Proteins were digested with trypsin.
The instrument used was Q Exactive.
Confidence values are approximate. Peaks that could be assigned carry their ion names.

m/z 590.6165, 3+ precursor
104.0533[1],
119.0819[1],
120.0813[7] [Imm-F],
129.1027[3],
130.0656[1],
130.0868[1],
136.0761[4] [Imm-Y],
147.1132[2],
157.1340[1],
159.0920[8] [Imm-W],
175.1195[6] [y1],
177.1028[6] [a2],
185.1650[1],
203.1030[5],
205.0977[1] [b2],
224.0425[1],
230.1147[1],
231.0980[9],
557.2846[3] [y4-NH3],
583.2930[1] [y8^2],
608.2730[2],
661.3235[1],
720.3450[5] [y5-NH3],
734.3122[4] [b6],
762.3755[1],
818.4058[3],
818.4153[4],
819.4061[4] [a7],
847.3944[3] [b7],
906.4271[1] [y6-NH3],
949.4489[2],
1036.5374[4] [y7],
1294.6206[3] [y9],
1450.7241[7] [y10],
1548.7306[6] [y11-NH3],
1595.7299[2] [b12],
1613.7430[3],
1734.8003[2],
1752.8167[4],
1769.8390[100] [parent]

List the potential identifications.
#1 GFDREEIWYNRER: 0.99

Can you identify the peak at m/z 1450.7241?
The peak at m/z 1450.7241 belongs to y10, i.e. the last 10 residues (REEIWYNRER), charge 1+.

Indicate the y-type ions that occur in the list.
y1, y7, y8, y9 and y10.

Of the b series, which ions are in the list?
b2, b6, b7 and b12.

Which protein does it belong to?
Adapter protein MecA 1 (mecA, P37958), residues 24 to 36.